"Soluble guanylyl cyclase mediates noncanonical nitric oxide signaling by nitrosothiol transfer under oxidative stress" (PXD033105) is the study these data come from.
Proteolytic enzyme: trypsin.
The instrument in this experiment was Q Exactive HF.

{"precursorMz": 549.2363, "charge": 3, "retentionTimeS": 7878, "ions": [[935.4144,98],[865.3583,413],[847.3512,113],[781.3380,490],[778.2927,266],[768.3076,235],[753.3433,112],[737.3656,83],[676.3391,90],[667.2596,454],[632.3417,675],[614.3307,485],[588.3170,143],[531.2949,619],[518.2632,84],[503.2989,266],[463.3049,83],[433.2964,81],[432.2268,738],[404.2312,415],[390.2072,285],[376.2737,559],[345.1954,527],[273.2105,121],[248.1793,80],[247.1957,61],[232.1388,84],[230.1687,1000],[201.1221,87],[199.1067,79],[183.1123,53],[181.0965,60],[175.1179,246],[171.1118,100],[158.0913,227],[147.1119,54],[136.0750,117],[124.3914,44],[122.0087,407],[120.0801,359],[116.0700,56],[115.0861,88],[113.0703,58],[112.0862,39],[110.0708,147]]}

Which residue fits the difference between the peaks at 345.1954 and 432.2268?
The observed gap, 87.0314, agrees with the residue mass of serine (S), 87.0320.

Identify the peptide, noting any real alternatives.
(tmt)-DSVTC(mmts)PTC(mmts)QGTGR
Probability: 0.99

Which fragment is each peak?
Imm-R-NH3 = 112.0862, y1-NH3 = 158.0913, internal PT-CO = 171.1118, y1 = 175.1179, internal PT-H2O = 181.0965, internal VT-H2O = 183.1123, internal PT = 199.1067, internal VT = 201.1221, whole tag = 230.1687, y2 = 232.1388, b1 = 345.1954, y4 = 390.2072, a2 = 404.2312, b2 = 432.2268, a3 = 503.2989, y5 = 518.2632, b3 = 531.2949, b4-H2O = 614.3307, b4 = 632.3417, y6 = 667.2596, a5 = 753.3433, y7 = 768.3076, b5 = 781.3380, y8-H2O = 847.3512, y8 = 865.3583

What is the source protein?
Transmembrane protein 106B (Tmem106b, Q80X71, Mus musculus), residues 58 to 70 (shared; other genes: 1).

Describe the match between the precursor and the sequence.
The calculated m/z is 549.2383, so the error is -3.7 ppm.

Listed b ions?
b1, b2, b3, b4 and b5.

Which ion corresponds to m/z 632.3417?
That peak, m/z 632.3417, is b4: the first 4 residues (DSVT), charge 1+.